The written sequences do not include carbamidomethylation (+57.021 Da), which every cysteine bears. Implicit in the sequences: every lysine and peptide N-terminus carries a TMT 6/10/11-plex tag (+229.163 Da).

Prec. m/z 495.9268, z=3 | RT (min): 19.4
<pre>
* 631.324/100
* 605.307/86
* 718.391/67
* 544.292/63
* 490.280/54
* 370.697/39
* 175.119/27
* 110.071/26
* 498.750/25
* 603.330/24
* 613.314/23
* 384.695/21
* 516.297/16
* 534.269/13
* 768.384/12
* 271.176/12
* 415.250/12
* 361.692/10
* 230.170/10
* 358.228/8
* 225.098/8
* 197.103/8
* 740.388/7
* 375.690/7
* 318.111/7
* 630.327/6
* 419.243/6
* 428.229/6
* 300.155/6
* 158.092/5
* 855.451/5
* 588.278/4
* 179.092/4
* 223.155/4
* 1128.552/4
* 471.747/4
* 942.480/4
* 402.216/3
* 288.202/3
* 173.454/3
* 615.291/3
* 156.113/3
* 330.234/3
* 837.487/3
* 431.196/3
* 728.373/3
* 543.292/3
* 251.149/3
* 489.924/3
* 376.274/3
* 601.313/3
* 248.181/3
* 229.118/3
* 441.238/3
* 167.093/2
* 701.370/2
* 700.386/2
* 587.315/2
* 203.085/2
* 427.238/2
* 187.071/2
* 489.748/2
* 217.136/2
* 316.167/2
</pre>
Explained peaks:
175.119  y1 +R
288.202  y2 +L
419.243  y3 +M
490.280  y4 +A
605.307  y5 +D
718.391  y6 +L
855.451  y7 +H
428.229  y7^2+
942.480  y8 +S
471.747  y8^2+
1128.552  y10 +GE
358.228  b1 +Q
415.250  b2 +G
544.292  b3 +E
631.324  b4 +S
768.384  b5 +H
384.695  b5^2+
441.238  b6^2+ +L
498.750  b7^2+ +D
534.269  b8^2+ +A
158.092  y1-17
271.176  y2-17
402.216  y3-17
588.278  y5-17
700.386  y6-18
701.370  y6-17
613.314  b4-18
375.690  b5-18^2+
489.748  b7-18^2+
330.234  a1
516.297  a3
603.330  a4
740.388  a5
489.924  prec-18^3+
187.071  int GE
197.103  int SH-28
203.085  int AM
223.155  int HL-28
225.098  int SH
229.118  int LD
251.149  int HL
300.155  int LDA
316.167  int AML
318.111  int DAM
431.196  int LDAM
110.071  imm H
230.170  tag ion
Likeliest peptide: QGESHLDAMLR
Probability correct: 99%
Lower-ranked matches: none
PTMs: only the fixed ones | Elemental formula: C59[13C]4H105N18[15N]O20S | Calculated monoisotopic mass: 1484.7609 Da | Intensity explained: 88% | Neutral mass: 1484.759 Da | Residues whose order the peaks leave open: none

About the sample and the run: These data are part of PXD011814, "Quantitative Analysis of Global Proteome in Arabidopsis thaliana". The biological material was derived from Arabidopsis thaliana. Sample conditions: material: seedling. Digestion enzyme: trypsin. Acquisition: HCD on Q Exactive.